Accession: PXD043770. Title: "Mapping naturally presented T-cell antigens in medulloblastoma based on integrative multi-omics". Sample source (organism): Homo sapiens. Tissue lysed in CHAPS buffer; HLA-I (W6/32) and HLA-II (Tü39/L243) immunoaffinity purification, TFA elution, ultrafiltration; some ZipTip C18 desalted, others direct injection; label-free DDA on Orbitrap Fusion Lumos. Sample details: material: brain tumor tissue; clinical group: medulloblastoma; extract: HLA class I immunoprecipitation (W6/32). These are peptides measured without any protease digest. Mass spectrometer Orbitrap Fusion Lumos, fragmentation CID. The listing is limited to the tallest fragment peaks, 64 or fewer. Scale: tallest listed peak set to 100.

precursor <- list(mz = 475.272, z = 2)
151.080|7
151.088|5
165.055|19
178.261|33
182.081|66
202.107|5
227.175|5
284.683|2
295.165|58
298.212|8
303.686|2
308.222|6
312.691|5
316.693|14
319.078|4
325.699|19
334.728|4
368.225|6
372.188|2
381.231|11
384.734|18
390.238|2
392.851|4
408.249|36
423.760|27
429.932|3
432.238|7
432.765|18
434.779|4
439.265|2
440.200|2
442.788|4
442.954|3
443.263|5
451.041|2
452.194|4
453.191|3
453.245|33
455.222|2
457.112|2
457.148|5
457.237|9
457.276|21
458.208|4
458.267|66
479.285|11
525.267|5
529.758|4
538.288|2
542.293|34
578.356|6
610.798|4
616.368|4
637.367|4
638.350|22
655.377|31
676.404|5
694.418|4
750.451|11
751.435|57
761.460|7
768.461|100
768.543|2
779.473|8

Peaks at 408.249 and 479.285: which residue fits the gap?
Gap: 71.036 | Match: alanine (A) | Residue mass: 71.037

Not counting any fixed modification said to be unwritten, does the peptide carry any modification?
No, nothing to report.

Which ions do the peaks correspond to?
  182.08 y1
  295.17 y2
  408.25 y3
  479.29 y4
  578.36 y5
  372.19 b4
  542.29 b6
  655.38 b7
  768.46 b8
  390.24 y3-H2O
  453.25 b5-H2O
  525.27 b6-NH3
  637.37 b7-H2O
  638.35 b7-NH3
  750.45 b8-H2O
  751.44 b8-NH3
  227.18 internal-LL
  298.21 internal-ALL

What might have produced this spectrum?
{"VANSVALLY": 0.99}